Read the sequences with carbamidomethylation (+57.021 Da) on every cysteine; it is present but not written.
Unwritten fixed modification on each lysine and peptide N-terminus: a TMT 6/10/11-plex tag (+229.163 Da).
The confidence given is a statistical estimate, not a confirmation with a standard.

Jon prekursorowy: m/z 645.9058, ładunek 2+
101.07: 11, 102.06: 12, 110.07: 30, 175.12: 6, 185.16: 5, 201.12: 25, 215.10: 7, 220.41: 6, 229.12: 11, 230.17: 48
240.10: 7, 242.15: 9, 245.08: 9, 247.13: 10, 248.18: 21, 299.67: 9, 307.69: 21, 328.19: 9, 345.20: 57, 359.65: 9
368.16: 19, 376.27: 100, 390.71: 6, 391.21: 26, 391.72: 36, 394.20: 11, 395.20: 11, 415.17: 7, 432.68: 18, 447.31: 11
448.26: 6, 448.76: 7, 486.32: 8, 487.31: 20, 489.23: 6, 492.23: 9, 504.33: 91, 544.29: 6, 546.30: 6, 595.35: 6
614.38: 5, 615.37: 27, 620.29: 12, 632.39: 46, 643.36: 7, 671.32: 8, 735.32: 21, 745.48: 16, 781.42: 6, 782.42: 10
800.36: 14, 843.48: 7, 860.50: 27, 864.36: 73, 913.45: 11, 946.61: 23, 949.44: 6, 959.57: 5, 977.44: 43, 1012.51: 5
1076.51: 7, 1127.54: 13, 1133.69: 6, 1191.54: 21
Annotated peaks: {"y1 +K": 376.27, "y2 +A": 447.31, "y7": 946.61, "b1 +D": 345.20, "y5-NH3": 745.48, "intact tag": 230.17}
Suggested sequence: DALTTIAK (very likely, 90%)
PTMs: only the fixed ones | Monoisotopic mass: 1289.7960 Da | Matched intensity: 22% | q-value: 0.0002 | Source protein: Tungsten ABC transporter substrate-binding protein (DQK91_04890, A0A6P1ZKL6) | Order not fixed by the main ion series: A2-I6
Another precursor seems to contribute: DM(ox)QDELVDLQQK (3+, m/z 646.01): b2 492.23, y2 504.33, b3 620.29, y3 632.39, b4 735.32, y5 860.50, b5 864.36, y6 959.57, b6 977.44, b7 1076.51, b8 1191.54

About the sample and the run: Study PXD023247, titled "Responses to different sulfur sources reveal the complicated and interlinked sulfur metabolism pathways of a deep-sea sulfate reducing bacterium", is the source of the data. The sample comes from Oceanidesulfovibrio marinus. Cells lysed by sonication in 8 M urea; reduced, alkylated, trypsin digested; TMT labelled, pooled; high-pH reverse-phase fractionation; nanoLC-MS/MS on Q Exactive Plus, NSI positive mode, data-dependent acquisition. Experimental condition: run type: fraction series; strain: CS1; material: cells. Cleavage enzyme: trypsin. Spectra from Q Exactive Plus, fragmentation method HCD.